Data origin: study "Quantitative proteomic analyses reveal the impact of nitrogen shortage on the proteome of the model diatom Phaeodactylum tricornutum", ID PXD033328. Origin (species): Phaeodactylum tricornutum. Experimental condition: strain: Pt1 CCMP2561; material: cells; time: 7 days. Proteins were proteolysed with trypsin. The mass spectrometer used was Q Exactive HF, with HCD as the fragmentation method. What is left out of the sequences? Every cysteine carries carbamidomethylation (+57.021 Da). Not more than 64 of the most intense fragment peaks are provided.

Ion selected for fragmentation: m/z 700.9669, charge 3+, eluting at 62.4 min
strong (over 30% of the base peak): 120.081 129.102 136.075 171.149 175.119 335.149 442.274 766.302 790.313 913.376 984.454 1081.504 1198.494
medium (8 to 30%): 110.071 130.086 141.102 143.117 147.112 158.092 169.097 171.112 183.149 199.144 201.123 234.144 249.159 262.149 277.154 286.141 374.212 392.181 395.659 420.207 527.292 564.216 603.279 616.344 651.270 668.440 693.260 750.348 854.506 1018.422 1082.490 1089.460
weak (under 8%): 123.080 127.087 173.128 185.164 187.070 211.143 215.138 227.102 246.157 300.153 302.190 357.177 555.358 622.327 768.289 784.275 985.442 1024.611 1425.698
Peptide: DRTYDDFVADLPENDCR
Conf.: near certain
PTMs: only the fixed ones
Precursor error: -3.1 ppm
Share of listed intensity explained: 54%
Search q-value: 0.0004
From protein: ADF-H domain-containing protein (PTTT1_LOCUS20710, A0A8J9S638)
Precursor neutral mass: 2099.879 Da
Fragment annotation: 175.119 (y1 +R), 335.149 (y2 +C), 564.216 (y4 +ND), 693.260 (y5 +E), 790.313 (y6 +P), 395.659 (y6 2+), 1018.422 (y8 +DL), 1089.460 (y9 +A), 651.270 (b5), 766.302 (b6 +D), 913.376 (b7 +F), 1198.494 (b10 +VAD), 158.092 (y1-NH3), 143.117 (int. VA-CO), 171.112 (int. VA), 183.149 (int. LP-CO), 187.070 (int. AD), 211.143 (int. LP), 227.102 (int. PE), 286.141 (int. VAD), 300.153 (int. ADL), 120.081 (Imm-F), 136.075 (Imm-Y)